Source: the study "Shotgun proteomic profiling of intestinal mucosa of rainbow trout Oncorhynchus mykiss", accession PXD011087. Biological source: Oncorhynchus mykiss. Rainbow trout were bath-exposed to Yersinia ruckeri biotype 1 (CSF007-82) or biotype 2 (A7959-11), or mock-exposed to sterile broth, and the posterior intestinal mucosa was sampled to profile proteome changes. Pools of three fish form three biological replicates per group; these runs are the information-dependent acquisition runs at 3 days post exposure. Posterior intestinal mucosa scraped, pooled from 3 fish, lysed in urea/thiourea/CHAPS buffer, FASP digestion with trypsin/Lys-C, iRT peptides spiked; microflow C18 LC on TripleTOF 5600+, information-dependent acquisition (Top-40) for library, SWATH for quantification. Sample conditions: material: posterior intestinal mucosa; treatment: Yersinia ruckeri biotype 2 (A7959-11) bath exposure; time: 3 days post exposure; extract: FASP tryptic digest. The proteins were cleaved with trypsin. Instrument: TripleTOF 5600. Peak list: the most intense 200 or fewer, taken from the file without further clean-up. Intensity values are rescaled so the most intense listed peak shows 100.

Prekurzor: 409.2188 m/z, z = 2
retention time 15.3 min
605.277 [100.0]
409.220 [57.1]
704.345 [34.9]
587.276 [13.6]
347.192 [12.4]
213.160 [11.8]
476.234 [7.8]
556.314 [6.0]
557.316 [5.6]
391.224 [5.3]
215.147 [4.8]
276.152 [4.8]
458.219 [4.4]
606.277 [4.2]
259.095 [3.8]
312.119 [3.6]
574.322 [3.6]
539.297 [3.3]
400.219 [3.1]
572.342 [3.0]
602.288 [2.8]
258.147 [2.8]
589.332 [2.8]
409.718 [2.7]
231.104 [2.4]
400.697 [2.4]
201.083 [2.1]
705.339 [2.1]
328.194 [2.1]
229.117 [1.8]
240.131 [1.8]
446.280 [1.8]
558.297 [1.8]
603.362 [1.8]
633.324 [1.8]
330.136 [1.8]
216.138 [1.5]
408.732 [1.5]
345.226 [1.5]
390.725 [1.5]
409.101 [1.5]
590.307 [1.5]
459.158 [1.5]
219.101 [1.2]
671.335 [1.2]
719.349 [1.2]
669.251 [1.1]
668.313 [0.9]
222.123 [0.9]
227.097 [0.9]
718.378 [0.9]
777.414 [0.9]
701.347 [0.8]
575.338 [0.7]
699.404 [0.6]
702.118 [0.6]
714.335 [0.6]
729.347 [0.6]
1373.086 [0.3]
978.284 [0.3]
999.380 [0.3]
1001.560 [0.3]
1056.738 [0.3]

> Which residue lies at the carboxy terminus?
Lysine, i.e. K.

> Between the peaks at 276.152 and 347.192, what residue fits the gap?
They sit 71.040 apart, and that matches alanine (A) (residue mass 71.037).

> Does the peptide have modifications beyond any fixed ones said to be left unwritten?
Modifications to report: none.

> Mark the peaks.
213.160  b2
229.117  int(VE)
258.147  y2-H2O
259.095  int(EE)
276.152  y2
347.192  y3
409.220  p++
409.718  p++ 13C
458.219  y4-H2O
476.234  y4
605.277  y5
606.277  y5 13C
704.345  y6

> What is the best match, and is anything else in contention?
LVEEAEK (high, 99%)